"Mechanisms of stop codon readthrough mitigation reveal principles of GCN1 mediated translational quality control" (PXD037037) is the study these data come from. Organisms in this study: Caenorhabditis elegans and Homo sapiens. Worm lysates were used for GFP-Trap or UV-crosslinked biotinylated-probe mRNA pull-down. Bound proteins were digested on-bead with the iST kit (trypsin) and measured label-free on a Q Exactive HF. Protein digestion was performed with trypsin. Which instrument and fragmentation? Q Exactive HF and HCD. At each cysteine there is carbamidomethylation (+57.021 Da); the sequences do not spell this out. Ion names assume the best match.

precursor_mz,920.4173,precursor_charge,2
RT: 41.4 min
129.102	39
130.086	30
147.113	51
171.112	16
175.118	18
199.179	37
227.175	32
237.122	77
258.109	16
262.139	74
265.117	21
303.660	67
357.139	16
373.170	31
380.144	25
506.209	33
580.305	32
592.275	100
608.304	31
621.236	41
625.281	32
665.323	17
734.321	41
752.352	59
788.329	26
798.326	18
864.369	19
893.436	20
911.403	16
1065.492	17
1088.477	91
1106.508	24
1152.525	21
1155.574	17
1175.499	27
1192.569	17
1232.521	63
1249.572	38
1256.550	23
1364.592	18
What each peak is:
  147.113 y1+ +K
  262.139 y2+ +D
  506.209 y4+ +DE
  621.236 y5+ +D
  734.321 y6+ +I
  1088.477 y10+
  1175.499 y11+ +S
  1232.521 y12+ +G
  227.175 b2+ +IL
  608.304 b5+ +EDH
  665.323 b6+ +G
  752.352 b7+ +S
  1106.508 b11+
  129.102 y1-H2O+
  130.086 y1-NH3+
  373.170 y3-H2O+
  798.326 y15-H2O++
  199.179 a2+
  580.305 a5+
  911.403 prec-H2O++
  258.109 int AGE
Best hit: ILEDHGSPAGEIDDEDK - very strong
Error: +1.6 ppm
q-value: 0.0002
Organism: Homo sapiens
Neutral mass: 1838.820 Da
Residues whose order the peaks leave open: E3-H5, P8-E11, D14-E15